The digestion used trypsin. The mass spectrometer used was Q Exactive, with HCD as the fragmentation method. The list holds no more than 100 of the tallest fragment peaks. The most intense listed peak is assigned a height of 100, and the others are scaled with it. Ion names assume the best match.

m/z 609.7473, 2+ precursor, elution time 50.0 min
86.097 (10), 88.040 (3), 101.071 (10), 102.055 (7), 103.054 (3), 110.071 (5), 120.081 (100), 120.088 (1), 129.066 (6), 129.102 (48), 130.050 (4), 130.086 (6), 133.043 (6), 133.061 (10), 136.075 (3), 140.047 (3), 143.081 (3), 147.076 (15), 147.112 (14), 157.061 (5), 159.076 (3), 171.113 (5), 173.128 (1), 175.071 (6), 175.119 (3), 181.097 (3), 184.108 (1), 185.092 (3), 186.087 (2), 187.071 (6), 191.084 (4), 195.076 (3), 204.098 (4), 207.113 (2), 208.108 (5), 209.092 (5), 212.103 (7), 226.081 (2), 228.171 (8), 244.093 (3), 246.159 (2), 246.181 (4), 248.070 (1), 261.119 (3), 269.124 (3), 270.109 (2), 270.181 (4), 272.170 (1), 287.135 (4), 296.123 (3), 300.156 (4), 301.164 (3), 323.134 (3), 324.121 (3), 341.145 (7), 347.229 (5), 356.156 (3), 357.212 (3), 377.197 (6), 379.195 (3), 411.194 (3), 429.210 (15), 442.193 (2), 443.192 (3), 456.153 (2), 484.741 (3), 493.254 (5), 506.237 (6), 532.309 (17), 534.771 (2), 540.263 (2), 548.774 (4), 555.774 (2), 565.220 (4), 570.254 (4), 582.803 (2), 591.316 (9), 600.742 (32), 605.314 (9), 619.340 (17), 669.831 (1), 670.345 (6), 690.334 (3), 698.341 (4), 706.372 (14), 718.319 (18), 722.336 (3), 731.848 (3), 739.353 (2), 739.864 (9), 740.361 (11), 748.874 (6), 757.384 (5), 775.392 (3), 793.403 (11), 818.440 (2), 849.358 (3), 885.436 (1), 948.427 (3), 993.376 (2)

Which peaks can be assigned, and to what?
246.159  y2 +RA
377.197  y3 +M
506.237  y4 +E
718.319  y6 +PD
993.376  y8 +DC(+57.02)
341.145  b3 +QPD
565.220  b9²⁺
208.108  b2-H2O
209.092  b2-NH3
323.134  b3-H2O
324.121  b3-NH3
101.071  a1
600.742  precursor-H2O²⁺
88.040  immonium D
102.055  immonium E
133.043  immonium C(cam)

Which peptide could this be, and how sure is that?
QPDC(+57.02)PDEMRA, probability 99%

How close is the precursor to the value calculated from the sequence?
Expected m/z 609.7475; deviation -0.4 ppm.

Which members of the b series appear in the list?
b3 and b9.

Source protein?
Uncharacterized protein (NEMVEDRAFT_v1g186779, A7S7Y8), residues 206 to 215.